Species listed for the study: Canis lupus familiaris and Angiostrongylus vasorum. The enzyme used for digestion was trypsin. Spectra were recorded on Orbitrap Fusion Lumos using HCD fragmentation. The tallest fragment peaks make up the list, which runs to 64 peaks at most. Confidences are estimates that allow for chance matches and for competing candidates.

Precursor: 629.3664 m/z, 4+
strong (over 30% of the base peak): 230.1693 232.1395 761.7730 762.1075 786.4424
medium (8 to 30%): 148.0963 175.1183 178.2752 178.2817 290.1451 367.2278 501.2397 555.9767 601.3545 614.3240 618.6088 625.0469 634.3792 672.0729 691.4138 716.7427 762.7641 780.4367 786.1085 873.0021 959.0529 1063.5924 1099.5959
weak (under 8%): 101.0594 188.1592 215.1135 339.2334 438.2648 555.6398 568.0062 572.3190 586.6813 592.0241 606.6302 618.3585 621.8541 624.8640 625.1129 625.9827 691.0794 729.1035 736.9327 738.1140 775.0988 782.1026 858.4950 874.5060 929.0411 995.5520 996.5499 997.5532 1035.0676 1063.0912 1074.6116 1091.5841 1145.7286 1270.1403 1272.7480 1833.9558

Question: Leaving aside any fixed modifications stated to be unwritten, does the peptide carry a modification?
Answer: Yes: a TMT 6/10/11-plex tag on the N-terminus, carbamidomethylation on C3, a TMT 6/10/11-plex tag on K5 and a TMT 6/10/11-plex tag on K9.

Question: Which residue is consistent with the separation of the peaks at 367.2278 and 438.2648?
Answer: Peak-to-peak difference 71.0370; matches alanine (A), residue mass 71.0371.

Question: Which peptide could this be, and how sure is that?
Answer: (+229.16)-HAC(+57.02)SK(+229.16)TVTK(+229.16)TVIGPDGR [99%]

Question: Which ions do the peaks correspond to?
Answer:
- 175.1183: y1
- 232.1395: y2
- 501.2397: y5
- 614.3240: y6
- 1272.7480: y10
- 736.9327: y12^2
- 1074.6116: y16^2
- 716.7427: y16^3
- 367.2278: b1
- 438.2648: b2
- 572.3190: b6^2
- 621.8541: b7^2
- 601.3545: b10^3
- 634.3792: b11^3
- 672.0729: b12^3
- 691.0794: b13^3
- 761.7730: b15^3
- 215.1135: y2-17
- 339.2334: a1
- 624.8640: precursor-18^4
- 625.1129: precursor-17^4
- 230.1693: intact tag
- 762.1075: b15^3 M+1

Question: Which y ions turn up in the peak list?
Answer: y1, y2, y5, y6, y10, y12 and y16.

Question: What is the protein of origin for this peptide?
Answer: Fibrinogen A-alpha-chain (Q28243, Canis lupus), residues 316 to 332; the same sequence is also encoded elsewhere (other genes: 1).

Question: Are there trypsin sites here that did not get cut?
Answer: Yes, 2: after K5 and K9.

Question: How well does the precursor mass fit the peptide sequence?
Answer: The error is +0.3 ppm relative to the theoretical m/z of 629.3662.